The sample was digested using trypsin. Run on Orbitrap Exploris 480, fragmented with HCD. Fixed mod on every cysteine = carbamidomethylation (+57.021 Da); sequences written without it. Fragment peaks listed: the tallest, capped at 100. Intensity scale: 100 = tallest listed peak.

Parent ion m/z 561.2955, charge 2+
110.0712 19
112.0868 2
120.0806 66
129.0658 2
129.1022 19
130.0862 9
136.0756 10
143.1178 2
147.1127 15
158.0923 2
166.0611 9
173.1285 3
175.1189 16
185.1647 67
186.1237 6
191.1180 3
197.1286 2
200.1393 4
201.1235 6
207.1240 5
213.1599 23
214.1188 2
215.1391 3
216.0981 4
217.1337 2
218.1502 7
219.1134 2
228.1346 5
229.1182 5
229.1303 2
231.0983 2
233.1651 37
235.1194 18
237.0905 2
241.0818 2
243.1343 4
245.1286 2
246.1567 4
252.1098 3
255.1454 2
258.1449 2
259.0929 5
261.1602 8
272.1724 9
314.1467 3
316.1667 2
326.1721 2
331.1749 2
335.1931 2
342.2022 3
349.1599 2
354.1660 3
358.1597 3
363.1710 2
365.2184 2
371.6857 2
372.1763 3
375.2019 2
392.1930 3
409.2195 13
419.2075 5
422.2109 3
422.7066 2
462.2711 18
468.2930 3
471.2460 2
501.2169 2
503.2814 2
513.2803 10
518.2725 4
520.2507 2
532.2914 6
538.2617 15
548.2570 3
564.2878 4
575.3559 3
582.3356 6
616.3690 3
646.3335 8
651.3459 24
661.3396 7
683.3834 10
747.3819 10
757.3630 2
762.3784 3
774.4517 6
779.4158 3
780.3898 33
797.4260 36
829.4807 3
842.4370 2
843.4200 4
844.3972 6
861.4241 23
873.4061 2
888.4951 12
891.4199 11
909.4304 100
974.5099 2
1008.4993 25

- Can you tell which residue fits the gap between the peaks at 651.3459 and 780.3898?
  The difference is 129.0439, which corresponds to glutamate (E), residue mass 129.0426.

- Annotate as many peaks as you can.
  y7 909.4304; a2 185.1647; y6 780.3898; y8 1008.4993; y5 651.3459; b2 213.1599; y1 175.1189; y4 538.2617; y3 409.2195; y7-H2O 891.4199; imm Y 136.0756; VE-CO internal 201.1235; VE internal 229.1182; EE internal 259.0929; y2 246.1567; EL internal 243.1343; EEL-H2O internal 354.1660; y6-H2O 762.3784; y3-NH3 392.1930; EEL internal 372.1763; b3 342.2022; EL-CO internal 215.1391; VEE internal 358.1597; y1-NH3 158.0923; EE-H2O internal 241.0818; b4 471.2460; EELE internal 501.2169; EE-CO internal 231.0983; imm R-NH3 112.0868; y2-NH3 229.1303; y4-H2O 520.2507

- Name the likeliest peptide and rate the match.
  - IVEELEYAR: very strong

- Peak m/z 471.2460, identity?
  The ion b4 accounts for m/z 471.2460: the first 4 residues (IVEE), charge 1+.

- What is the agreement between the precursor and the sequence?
  0.0 ppm, based on a calculated m/z of 561.2955.

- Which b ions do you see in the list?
  b2, b3 and b4.

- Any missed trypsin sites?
  Zero missed sites.